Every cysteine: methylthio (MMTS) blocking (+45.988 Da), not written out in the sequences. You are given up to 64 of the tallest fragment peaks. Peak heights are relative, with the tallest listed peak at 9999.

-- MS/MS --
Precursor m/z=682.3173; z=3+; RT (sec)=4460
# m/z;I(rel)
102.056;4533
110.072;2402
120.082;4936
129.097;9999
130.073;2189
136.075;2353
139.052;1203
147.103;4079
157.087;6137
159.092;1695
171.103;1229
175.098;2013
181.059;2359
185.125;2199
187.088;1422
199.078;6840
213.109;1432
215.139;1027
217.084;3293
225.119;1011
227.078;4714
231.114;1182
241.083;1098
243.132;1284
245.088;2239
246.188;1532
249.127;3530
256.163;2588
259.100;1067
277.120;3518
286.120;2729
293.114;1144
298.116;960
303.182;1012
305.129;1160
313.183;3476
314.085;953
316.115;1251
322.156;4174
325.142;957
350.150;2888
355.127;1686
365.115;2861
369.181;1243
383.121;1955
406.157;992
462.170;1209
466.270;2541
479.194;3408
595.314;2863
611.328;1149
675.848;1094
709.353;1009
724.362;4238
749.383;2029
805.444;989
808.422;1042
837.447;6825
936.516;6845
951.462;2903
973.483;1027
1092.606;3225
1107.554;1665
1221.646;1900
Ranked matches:
#1 EDSSEFEEGVVLEEYRK (99%)
Chemical formula: C88H133N21O35
Precursor mass error: +1.4 ppm
Explained intensity: 29%
Order not fixed by the main ion series: E1-E5, G9-V10, E14-K17
Matched peaks: 595.314 is y4, 724.362 is y5, 837.447 is y6, 936.516 is y7, 1092.606 is y9, 1221.646 is y10, 611.328 is y10^2+, 675.848 is y11^2+, 749.383 is y12^2+, 102.056 is a1, 217.084 is a2, 316.115 is internal-EEG, 120.082 is immonium F, 136.075 is immonium Y

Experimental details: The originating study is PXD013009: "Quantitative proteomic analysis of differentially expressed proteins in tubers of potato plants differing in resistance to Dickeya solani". The sample was sourced from Solanum tuberosum. Recorded for this sample: material: tuber tissue. For digestion, trypsin was used. The mass spectrometer used for acquisition was Q Exactive.